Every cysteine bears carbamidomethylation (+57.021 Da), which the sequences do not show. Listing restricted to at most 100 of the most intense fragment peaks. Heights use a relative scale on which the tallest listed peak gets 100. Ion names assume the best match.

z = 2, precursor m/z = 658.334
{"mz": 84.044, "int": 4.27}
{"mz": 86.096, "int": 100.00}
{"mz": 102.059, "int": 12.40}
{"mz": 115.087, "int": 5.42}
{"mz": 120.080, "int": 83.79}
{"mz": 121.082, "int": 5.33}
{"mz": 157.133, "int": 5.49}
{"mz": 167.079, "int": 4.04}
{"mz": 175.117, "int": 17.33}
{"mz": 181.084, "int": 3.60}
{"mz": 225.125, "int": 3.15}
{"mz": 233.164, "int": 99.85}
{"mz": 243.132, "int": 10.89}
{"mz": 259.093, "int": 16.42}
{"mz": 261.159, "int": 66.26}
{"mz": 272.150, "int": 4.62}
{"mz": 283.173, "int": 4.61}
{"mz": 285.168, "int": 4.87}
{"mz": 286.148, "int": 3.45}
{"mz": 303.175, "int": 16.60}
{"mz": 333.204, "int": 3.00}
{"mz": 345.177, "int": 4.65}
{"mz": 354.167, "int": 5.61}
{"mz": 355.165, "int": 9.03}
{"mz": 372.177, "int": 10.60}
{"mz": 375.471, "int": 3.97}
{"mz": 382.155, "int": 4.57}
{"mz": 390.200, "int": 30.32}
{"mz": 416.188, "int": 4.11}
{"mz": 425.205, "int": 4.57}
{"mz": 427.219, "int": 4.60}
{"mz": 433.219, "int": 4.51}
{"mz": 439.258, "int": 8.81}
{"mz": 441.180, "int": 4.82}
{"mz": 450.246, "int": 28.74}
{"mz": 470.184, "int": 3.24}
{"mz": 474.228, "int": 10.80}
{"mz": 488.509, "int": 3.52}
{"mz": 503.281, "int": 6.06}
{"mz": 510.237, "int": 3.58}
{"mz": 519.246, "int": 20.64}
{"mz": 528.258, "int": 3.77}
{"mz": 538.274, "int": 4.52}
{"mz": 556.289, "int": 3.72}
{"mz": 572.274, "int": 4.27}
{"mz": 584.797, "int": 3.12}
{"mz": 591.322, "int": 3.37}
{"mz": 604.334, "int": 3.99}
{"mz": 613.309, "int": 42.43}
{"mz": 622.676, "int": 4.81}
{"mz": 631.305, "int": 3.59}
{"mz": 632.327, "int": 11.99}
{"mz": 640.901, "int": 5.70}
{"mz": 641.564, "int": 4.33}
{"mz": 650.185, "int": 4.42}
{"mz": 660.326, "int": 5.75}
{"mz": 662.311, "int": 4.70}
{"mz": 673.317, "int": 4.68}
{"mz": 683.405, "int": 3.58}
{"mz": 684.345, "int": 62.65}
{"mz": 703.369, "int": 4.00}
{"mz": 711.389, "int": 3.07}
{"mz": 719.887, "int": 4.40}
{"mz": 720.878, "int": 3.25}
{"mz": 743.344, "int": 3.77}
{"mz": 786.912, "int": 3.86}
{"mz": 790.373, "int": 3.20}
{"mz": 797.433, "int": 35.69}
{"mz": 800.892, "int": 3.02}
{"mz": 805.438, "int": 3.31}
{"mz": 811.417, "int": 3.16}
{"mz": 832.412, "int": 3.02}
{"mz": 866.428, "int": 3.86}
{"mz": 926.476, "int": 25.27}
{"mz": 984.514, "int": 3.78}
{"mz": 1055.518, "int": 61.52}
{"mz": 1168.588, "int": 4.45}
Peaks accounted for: 84.044: E-H2O immonium, 86.096: L/I immonium, 120.080: F immonium, 121.082: F immonium iso1, 175.117: y1, 225.125: int LE-H2O, 233.164: a2, 243.132: int LE, 259.093: int EE, 261.159: b2, 285.168: y2-H2O, 286.148: y2-NH3, 303.175: y2, 354.167: int LEE-H2O, 372.177: int LEE, 390.200: b3, 433.219: y3-NH3, 450.246: y3, 510.237: int AYFQ, 519.246: b4, 528.258: y8++, 584.797: y9++, 604.334: a5, 613.309: y4, 632.327: b5, 684.345: y5, 703.369: b6, 797.433: y6, 866.428: b7, 926.476: y7, 1055.518: y8, 1168.588: y9
Proposed sequence: FLEELAYFQR
P(correct): 99%
Modifications: none
Molecular formula: C63H90N14O17
Bonds covered: 9 of 9
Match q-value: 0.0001
Protein match: Tryptophan synthase beta chain (trpB, A0A7L9GIZ0)
Position in protein: 48-57
Species: Pseudomonas taiwanensis
Measured neutral mass: 1314.653 Da
Order not shown by the fragments: none

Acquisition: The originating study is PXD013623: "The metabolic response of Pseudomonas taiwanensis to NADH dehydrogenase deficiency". Source organism: Pseudomonas taiwanensis. The study tests whether the three respiratory-chain NADH dehydrogenases of the obligate aerobe Pseudomonas taiwanensis are essential, and how knocking out their genes affects physiology and metabolism. Proteomes of wild type and knockout strains were sampled at early, mid and late exponential growth. Cells sampled at OD600 0.5, 2.5 and after glucose depletion; proteins extracted from biomass and prepared for shotgun proteomics by a published protocol; LC-MS on an Agilent 6550 iFunnel Q-TOF. Conditions of this sample: strain: VLB120; material: cells. Digestion: trypsin. Instrument for these spectra: 6550 iFunnel Q-TOF LC/MS.